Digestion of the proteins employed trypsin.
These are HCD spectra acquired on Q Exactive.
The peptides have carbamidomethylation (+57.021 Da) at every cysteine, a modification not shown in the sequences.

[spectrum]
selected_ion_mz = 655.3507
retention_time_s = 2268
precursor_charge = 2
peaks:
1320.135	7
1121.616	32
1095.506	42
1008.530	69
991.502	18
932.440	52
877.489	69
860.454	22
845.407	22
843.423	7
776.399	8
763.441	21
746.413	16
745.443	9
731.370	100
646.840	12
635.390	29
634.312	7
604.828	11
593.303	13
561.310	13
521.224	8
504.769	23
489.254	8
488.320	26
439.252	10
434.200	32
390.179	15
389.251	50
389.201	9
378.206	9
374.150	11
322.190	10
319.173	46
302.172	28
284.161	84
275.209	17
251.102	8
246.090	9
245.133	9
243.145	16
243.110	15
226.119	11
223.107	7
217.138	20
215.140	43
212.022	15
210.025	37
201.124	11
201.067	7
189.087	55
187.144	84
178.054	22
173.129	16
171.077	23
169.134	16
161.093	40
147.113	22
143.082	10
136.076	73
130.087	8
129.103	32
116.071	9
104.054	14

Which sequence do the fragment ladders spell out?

Precursor at m/z 655.3507 and 2+, hence neutral mass 1308.687 Da.

y-ion ladder, read starting at the C-terminus, from H2O plus a proton (19.018):
y1 147.113: +128.095 = K
y2 275.209: +128.096 = K
y3 389.251: +114.042 = N
y4 488.320: +99.069 = V
y5 635.390: +147.070 = F
y6 763.441: +128.051 = Q
y7 877.489: +114.048 = N
y8 1008.530: +131.041 = M
y9 1121.616: +113.086 = L/I
End of the y ladder to MH+: 188.08 = a mass that would fit G + M, or S + T

Starting from a proton (1.007), the b series reads from the N-terminus:
b2 189.087: +188.080 = a mass that would fit G + M, or S + T
b3 302.172: +113.085 = L/I

What the steps support is [188.080 Da]LMNQFVNKK; they leave the rest open. L is written for L/I.

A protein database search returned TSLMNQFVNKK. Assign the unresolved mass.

The gap of 188.080 is TS, calculated 188.080.
Whole peptide: calculated 1308.686 Da, measured 1308.687.

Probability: 99%
Annotated peaks: b3-H2O (284.16), y7 (877.49), y8 (1008.53), b2 (189.09), y3 (389.25), a2 (161.09), y1-H2O (129.10), y9 (1121.62), y5 (635.39), b3 (302.17), y4 (488.32), b2-H2O (171.08), y8^2 (504.77), y1 (147.11), y6 (763.44), int(LM-CO) (217.14), y8-NH3 (991.50), y2 (275.21), int(SL-CO) (173.13), int(NK) (243.15), int(NQF) (390.18), int(NQ) (243.11), imm M (104.05), y9^2 (561.31), precursor-NH3^2 (646.84), int(SL) (201.12), int(MNQ) (374.15), y10^2 (604.83), y7^2 (439.25), int(LM) (245.13), int(MN) (246.09), y1-NH3 (130.09)